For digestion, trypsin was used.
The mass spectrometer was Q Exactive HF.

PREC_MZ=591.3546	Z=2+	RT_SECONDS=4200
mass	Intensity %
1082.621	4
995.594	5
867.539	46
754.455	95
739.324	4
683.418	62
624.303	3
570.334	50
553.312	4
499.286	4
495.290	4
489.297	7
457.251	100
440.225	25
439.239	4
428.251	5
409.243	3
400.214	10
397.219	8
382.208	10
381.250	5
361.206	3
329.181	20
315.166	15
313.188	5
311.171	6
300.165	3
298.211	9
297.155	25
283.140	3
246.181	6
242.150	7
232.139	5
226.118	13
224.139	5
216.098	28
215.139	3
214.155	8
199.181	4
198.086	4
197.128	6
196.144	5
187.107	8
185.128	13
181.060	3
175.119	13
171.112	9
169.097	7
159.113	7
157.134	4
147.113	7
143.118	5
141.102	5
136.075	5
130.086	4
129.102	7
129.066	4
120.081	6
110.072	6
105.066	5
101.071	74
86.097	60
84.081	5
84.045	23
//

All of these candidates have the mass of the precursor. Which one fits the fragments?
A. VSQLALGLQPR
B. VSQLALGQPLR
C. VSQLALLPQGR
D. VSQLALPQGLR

Choice C (VSQLALLPQGR).

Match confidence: 99%
Identified fragments:
- 84.045: Q-NH3 immonium
- 86.097: L/I immonium
- 101.071: Q immonium
- 157.134: int LA-CO
- 159.113: a2
- 169.097: b2-H2O
- 175.119: y1
- 185.128: int LA
- 187.107: b2
- 198.086: int SQ-H2O
- 214.155: int QL-CO
- 216.098: int SQ
- 226.118: int PQ
- 232.139: y2
- 242.150: int QL
- 283.140: int PQG
- 297.155: b3-H2O
- 298.211: int LAL
- 311.171: int SQL-H2O
- 313.188: int QLA
- 315.166: b3
- 329.181: int SQL
- 428.251: b4
- 439.239: y4-H2O
- 440.225: y4-NH3
- 457.251: y4
- 499.286: b5
- 553.312: y5-NH3
- 570.334: y5
- 683.418: y6
- 754.455: y7
- 867.539: y8
- 995.594: y9
- 1082.621: y10